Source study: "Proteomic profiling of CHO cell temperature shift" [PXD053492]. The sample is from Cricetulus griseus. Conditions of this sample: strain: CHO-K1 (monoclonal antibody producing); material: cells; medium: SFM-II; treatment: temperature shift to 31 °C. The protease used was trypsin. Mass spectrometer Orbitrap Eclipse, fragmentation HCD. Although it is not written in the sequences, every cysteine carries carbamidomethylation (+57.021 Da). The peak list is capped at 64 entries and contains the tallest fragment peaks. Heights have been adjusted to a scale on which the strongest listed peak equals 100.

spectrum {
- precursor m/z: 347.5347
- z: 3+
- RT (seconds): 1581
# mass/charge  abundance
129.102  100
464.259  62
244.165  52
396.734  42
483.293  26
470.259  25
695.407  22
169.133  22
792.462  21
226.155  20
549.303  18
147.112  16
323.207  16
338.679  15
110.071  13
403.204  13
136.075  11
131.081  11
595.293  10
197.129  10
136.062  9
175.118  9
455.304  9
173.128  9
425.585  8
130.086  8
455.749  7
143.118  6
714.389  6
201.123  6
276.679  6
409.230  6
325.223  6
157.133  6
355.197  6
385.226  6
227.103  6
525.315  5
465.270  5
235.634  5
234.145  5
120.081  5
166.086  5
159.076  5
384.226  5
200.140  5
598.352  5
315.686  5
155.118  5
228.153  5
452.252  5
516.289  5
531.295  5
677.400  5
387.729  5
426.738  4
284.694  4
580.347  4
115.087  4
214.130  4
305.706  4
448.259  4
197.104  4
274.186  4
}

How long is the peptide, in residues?
It contains 9 residues.

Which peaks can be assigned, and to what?
- 143.118: a2
- 175.118: y1
- 403.204: y3
- 455.749: y8-NH3(2+)
- 464.259: y8(2+)
- 516.289: y4
- 525.315: b5
- 714.389: y6

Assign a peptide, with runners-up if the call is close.
LGRPTLNNR
Est. probability: 98%
Lower-ranked matches: -

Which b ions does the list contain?
b5.

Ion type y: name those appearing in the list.
y1, y3, y4, y6 and y8.